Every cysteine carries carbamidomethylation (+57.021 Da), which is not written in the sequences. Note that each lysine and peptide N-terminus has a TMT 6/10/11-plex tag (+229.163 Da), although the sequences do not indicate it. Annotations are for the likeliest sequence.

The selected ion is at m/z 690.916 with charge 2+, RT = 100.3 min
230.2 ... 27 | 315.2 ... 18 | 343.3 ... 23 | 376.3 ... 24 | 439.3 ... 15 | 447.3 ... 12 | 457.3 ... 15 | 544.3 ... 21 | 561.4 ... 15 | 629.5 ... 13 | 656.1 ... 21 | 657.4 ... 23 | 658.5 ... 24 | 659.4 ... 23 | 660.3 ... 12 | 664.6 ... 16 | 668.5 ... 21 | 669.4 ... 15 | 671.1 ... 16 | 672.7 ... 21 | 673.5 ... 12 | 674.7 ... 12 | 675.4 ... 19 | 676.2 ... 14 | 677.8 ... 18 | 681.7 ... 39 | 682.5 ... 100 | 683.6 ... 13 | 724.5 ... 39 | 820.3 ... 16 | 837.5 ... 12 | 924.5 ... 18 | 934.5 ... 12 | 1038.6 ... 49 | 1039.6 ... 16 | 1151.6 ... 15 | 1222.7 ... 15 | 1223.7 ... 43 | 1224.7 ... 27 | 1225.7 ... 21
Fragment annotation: 376.3 y1, 447.3 y2, 561.4 y3, 724.5 y4, 837.5 y5, 924.5 y6, 1038.6 y7, 343.3 b1, 457.3 b2, 544.3 b3, 657.4 b4, 934.5 b6, 439.3 b2-H2O, 315.2 a1, 681.7 precursor-H2O++, 1039.6 y7 13C
Candidates:
1. INSIYNAK - 0.99
Mods: only the fixed ones
Monoisotopic mass: 1379.8178 Da
Matched intensity: 40%
Cleavages seen: 7 of 7
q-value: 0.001
From protein: DENN domain-containing protein 2B (DENND2B, P78524)
Residues: 620-627
Protein's organism: Homo sapiens

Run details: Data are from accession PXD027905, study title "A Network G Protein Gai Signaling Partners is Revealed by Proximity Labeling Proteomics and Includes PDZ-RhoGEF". Species: Homo sapiens. Digestion enzyme: trypsin. Spectra from Orbitrap Fusion, fragmentation method CID. Fragment masses are of low resolution, good to about 0.5 m/z.